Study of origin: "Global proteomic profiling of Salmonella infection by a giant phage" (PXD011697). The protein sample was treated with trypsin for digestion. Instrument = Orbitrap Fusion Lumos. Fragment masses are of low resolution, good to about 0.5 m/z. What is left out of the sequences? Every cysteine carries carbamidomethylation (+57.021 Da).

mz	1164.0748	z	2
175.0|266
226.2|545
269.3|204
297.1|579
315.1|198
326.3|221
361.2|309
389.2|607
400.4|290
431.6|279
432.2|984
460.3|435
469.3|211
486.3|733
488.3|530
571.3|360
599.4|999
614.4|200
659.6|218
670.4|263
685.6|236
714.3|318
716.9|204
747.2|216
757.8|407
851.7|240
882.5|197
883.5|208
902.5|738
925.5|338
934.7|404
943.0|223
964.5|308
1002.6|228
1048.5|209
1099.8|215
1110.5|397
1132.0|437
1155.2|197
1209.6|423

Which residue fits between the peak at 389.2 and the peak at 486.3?
The separation is 97.1, consistent with proline (P) at residue mass 97.1.

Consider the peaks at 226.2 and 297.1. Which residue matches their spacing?
The peaks are 70.9 apart, matching alanine (A) with residue mass 71.0.

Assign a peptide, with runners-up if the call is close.
APGAYPQQSM[Oxidation]AVASTHDLPTLR (high, 99%)

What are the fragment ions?
175.0,y1
226.2,b3
269.3,a4
297.1,b4
389.2,y3
432.2,a5
460.3,b5
469.3,y4-NH3
486.3,y4
599.4,y5
685.6,b7
714.3,y6
757.8,y14^2+
851.7,y7
882.5,b9-H2O
883.5,b9-NH3
934.7,y17^2+
1110.5,y10
1155.2,parent-H2O^2+
1209.6,y11